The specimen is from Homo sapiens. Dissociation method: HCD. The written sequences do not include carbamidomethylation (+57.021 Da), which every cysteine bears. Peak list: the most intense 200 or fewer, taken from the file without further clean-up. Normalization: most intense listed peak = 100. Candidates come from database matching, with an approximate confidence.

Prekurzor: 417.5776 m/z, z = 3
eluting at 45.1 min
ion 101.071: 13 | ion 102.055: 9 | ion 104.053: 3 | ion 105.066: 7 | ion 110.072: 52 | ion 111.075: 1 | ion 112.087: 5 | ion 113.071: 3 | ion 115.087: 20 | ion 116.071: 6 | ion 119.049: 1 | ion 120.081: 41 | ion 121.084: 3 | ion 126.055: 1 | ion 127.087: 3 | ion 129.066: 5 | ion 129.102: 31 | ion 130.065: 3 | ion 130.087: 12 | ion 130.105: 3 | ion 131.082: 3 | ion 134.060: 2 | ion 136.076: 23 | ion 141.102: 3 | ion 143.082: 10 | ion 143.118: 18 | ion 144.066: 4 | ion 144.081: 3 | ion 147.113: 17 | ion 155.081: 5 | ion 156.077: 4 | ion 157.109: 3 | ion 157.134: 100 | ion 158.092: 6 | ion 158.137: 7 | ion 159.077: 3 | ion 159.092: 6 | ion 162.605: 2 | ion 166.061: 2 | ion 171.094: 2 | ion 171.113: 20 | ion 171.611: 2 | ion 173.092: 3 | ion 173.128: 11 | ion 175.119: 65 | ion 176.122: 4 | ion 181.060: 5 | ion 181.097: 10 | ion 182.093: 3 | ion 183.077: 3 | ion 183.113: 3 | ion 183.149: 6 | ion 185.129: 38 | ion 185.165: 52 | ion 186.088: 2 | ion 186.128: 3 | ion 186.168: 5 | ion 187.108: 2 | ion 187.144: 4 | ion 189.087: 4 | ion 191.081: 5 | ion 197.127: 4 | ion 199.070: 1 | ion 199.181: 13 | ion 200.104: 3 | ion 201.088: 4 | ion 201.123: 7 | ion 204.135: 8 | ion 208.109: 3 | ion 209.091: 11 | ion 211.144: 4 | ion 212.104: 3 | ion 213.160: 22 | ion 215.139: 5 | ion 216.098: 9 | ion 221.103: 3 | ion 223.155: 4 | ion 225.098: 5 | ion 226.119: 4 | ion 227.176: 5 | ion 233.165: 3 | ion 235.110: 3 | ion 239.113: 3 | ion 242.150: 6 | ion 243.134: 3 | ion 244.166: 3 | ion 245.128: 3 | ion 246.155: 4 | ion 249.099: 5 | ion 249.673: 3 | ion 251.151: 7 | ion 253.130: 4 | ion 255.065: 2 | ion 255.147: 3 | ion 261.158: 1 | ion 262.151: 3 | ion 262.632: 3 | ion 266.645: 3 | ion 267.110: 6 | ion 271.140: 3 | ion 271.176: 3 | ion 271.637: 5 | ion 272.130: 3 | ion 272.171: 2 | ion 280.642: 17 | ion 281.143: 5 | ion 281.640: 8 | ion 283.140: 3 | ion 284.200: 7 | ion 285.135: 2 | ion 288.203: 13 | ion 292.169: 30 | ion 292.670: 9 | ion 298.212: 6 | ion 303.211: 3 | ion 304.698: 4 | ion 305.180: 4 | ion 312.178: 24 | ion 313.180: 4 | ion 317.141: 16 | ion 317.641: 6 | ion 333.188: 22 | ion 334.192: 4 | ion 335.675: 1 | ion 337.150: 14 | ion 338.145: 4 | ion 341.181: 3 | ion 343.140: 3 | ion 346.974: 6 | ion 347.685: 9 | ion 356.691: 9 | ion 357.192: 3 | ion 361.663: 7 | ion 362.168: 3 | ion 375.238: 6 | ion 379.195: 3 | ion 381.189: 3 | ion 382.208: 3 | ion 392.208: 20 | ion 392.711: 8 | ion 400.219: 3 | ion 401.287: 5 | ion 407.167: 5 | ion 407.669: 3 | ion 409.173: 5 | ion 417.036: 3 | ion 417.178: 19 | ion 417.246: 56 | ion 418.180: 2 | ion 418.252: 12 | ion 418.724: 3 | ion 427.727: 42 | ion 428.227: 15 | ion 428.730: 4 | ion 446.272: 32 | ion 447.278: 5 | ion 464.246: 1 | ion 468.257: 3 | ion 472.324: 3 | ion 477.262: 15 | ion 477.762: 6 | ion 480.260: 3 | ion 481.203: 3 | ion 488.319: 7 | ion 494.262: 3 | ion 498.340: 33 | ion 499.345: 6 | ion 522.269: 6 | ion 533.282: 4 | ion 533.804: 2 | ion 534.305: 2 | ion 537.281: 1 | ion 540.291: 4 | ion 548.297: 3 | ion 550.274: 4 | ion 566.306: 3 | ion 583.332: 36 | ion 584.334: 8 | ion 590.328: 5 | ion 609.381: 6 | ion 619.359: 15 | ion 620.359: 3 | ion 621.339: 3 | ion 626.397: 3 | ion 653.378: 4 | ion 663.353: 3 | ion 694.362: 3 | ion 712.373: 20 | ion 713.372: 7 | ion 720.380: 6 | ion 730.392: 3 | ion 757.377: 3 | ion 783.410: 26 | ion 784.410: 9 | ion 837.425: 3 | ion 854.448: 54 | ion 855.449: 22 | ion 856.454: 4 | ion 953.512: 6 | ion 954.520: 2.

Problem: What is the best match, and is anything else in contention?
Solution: ALLVAAEHLSAR
Estimated probability: 99%

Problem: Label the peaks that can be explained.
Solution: 157.134 -> a2, 175.119 -> y1, 854.448 -> y8, 110.072 -> imm H, 185.165 -> int LV-CO, 427.727 -> y8 2+, 185.129 -> b2, 583.332 -> y5, 446.272 -> y4, 292.169 -> y5 2+, 783.410 -> y7, 213.160 -> int LV, 333.188 -> y3, 855.449 -> y8 isotope, 392.208 -> y7 2+, 171.113 -> int VA, 712.373 -> y6, 115.087 -> int AA-CO, 143.118 -> int VA-CO, 477.262 -> y9 2+, 428.227 -> y8 2+ isotope, 199.181 -> int LL-CO, 173.128 -> int LS-CO, 143.082 -> int AA, 347.685 -> y6-H2O 2+, 292.670 -> y5 2+ isotope, 102.055 -> imm E, 356.691 -> y6 2+, 784.410 -> y7 isotope, 584.334 -> y5 isotope, 392.711 -> y7 2+ isotope, 713.372 -> y6 isotope, 201.123 -> int LS, 251.151 -> int HL, 158.137 -> a2 isotope, 158.092 -> y1-NH3, 242.150 -> int VAA, 298.212 -> b3, 267.110 -> int EH, 953.512 -> y9, 477.762 -> y9 2+ isotope, 249.099 -> int EH-H2O, 112.087 -> imm R-NH3, 447.278 -> y4 isotope, 227.176 -> int LL, 186.168 -> int LV-CO isotope, 246.155 -> y2, 201.088 -> int AE, 338.145 -> int AEH, 223.155 -> int HL-CO, 856.454 -> y8 2nd isotope, 334.192 -> y3 isotope, 176.122 -> y1 isotope, 428.730 -> y8 2+ 2nd isotope, 694.362 -> y6-H2O, 837.425 -> y8-NH3, 357.192 -> y6 2+ isotope, 183.077 -> int AE-H2O, 157.109 -> y1-H2O, 183.113 -> int LS-H2O, 468.257 -> y9-H2O 2+, 566.306 -> y5-NH3, 131.082 -> int SA-CO, 239.113 -> int EH-CO, 173.092 -> int AE-CO, 159.077 -> int SA, 533.804 -> y10 2+, 954.520 -> y9 isotope, 534.305 -> y10 2+ isotope, 111.075 -> imm H isotope

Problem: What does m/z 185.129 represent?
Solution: Peak at m/z 185.129, assigned b2: the first 2 residues (AL), charge 1+.

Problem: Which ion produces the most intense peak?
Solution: The peak at m/z 157.134 is a2: the first 2 residues (AL), charge 1+, minus CO.